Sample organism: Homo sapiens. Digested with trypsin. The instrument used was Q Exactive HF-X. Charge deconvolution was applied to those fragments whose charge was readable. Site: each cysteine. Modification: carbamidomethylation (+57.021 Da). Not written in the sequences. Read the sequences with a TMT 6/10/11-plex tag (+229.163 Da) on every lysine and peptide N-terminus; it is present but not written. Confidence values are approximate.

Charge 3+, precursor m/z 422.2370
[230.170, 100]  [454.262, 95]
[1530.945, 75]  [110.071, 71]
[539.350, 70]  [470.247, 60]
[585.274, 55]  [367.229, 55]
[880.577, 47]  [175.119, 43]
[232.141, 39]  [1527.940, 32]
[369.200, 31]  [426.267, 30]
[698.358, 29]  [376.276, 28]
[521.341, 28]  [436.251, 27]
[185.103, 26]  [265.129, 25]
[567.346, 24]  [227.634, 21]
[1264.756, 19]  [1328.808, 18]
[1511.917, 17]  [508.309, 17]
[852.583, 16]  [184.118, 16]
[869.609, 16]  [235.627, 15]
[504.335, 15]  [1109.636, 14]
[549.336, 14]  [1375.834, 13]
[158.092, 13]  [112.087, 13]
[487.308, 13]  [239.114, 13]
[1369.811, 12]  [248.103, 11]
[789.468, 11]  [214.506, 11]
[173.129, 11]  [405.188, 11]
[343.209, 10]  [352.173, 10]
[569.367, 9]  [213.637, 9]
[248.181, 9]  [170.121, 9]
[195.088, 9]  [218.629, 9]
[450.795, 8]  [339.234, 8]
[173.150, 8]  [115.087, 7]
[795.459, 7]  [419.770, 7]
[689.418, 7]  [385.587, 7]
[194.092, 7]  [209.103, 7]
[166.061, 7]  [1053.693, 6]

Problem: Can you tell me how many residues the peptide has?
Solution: The peptide has 9 residues.

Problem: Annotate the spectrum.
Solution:
  110.071 imm. H
  112.087 imm. R-17
  158.092 y1-17
  175.119 y1
  184.118 b1(2+)
  185.103 y3(2+)
  195.088 int(HG)
  218.629 b2-18(2+)
  227.634 b2(2+)
  230.170 cleaved tag
  232.141 y2
  235.627 y4(2+)
  239.114 int(TH)
  339.234 a1
  352.173 y3-17
  367.229 b1
  369.200 y3
  426.267 a2
  436.251 b2-18
  454.262 b2
  470.247 y4
  539.350 a3
  549.336 b3-18
  567.346 b3
  585.274 y5
  698.358 y6
  795.459 b5

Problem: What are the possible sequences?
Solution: HSILDTHGR
Confidence: 0.99

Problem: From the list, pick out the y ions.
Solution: y1, y2, y3, y4, y5 and y6.